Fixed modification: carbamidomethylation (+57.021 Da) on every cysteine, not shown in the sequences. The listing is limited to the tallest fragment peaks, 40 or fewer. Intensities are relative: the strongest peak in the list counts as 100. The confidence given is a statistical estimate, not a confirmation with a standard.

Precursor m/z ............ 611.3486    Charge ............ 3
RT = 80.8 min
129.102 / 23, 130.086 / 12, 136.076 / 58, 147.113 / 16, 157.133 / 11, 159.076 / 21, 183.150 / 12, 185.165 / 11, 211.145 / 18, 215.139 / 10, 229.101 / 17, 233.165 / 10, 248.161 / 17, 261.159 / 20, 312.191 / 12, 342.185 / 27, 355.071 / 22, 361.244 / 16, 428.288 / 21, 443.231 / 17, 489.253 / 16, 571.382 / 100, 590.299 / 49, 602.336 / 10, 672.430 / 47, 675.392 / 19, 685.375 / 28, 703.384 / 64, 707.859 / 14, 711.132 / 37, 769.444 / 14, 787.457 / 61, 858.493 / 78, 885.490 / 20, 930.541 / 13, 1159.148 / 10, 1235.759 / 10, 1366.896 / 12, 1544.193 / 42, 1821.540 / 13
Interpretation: TPMIFLLSAADTPLLTK
Certainty: confident, 99%
Modified residues: none | Molecular formula: C85H142N18O24S | Error: +4.1 ppm | Cleavages seen: 10 of 16 | From protein: Response regulator (FUT82_13040, A0A0B7GU24) | Measured neutral mass: 1831.024 Da
What each peak is: 129.102 y1-18, 130.086 y1-17, 147.113 y1, 159.076 internal SA, 183.150 internal PL-28, 211.145 internal PL, 215.139 internal LT, 229.101 internal PM, 233.165 internal IF-28, 248.161 y2, 261.159 internal IF, 312.191 internal TPL, 342.185 internal PMI, 361.244 y3, 443.231 b4, 489.253 internal PMIF, 571.382 y5, 590.299 b5, 602.336 internal PMIFL, 672.430 y6, 675.392 a6, 685.375 b6-18, 703.384 b6, 769.444 y7-18, 787.457 y7, 858.493 y8, 885.490 b8-18

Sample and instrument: Recorded for this sample: organism: Treponema phagedenis; material: cell pellet. Proteolysis: trypsin. The experiment used Q Exactive as its mass spectrometer.